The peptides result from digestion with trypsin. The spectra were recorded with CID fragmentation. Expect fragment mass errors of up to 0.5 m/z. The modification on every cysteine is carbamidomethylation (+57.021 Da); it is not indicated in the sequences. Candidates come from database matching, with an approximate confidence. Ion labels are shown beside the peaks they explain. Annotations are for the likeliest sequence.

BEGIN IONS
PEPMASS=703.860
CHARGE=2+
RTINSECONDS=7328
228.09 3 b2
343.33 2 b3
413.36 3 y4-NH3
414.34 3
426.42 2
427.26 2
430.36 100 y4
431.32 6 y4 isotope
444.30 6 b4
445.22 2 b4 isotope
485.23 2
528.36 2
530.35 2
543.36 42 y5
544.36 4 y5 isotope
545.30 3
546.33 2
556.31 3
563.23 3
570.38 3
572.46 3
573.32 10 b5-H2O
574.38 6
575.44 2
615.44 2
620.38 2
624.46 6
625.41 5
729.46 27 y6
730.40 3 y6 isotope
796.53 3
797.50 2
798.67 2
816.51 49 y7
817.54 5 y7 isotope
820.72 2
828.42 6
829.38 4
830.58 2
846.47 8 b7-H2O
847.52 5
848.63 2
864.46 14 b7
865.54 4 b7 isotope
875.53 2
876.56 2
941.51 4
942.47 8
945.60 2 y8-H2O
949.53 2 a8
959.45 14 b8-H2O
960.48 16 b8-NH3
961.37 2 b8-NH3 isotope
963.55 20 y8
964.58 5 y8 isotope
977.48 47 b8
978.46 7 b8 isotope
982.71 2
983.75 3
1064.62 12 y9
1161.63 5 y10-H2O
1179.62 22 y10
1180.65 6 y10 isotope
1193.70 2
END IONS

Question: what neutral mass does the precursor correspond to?
That works out to 1405.705 Da: (m/z − 1.00728) × 2.

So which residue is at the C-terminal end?
R = arginine.

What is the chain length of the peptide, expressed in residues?
12 residues in total.

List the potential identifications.
NLDTFSWLPASR (99%)

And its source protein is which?
FecR protein domain-containing protein (AZI85_10670, A0A150WDG2, Bdellovibrio bacteriovorus), residues 58 to 69 (not unique: other genes encoding it, 2).